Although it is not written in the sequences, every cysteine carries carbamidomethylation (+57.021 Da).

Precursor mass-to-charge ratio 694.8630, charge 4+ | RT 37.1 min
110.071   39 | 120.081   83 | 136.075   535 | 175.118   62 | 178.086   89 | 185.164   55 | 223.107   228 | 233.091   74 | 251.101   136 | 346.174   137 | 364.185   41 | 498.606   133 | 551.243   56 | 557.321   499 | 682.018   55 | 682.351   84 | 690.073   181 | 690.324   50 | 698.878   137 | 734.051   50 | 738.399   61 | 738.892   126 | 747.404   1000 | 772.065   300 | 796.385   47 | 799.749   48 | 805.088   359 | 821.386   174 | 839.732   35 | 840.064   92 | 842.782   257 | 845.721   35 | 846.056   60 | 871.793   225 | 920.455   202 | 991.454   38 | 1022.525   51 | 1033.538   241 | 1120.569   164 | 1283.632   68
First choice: YSLVNRPPGPSDPPADHAVRPLHGAR
Confidence: fairly confident
Chemical formula: C122H190N40O35 | Calculated mass: 2775.4317 Da | Neutral mass: 2775.423 Da
Ions assigned:
110.071   39 imm. H | 120.081   83 ? | 136.075   535 imm. Y | 175.118   62 y_1 | 178.086   89 ? | 185.164   55 ? | 223.107   228 a_2 | 233.091   74 b_2-H2O | 251.101   136 b_2 | 346.174   137 b_3-H2O | 364.185   41 b_3 | 498.606   133 y_14^3 | 551.243   56 internal PPGPSD | 557.321   499 y_10^2 | 682.018   55 y_20^3 | 682.351   84 y_20^3 13C | 690.073   181 ? | 690.324   50 ? | 698.878   137 y_13^2 | 734.051   50 y_21^3 | 738.399   61 y_14-H2O^2 | 738.892   126 y_14-NH3^2 | 747.404   1000 y_14^2 | 772.065   300 y_22^3 | 796.385   47 ? | 799.749   48 ? | 805.088   359 y_23^3 | 821.386   174 ? | 839.732   35 ? | 840.064   92 ? | 842.782   257 y_24^3 | 845.721   35 ? | 846.056   60 ? | 871.793   225 y_25^3 | 920.455   202 ? | 991.454   38 ? | 1022.525   51 y_20^2 | 1033.538   241 ? | 1120.569   164 ? | 1283.632   68 b_12

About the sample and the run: The sample derives from Homo sapiens. Conditions of this sample: strain: HEK293; material: cells; method: SILAC labelling; fraction: 04. The peptides come from proteins digested with trypsin. Fragmentation mode: HCD.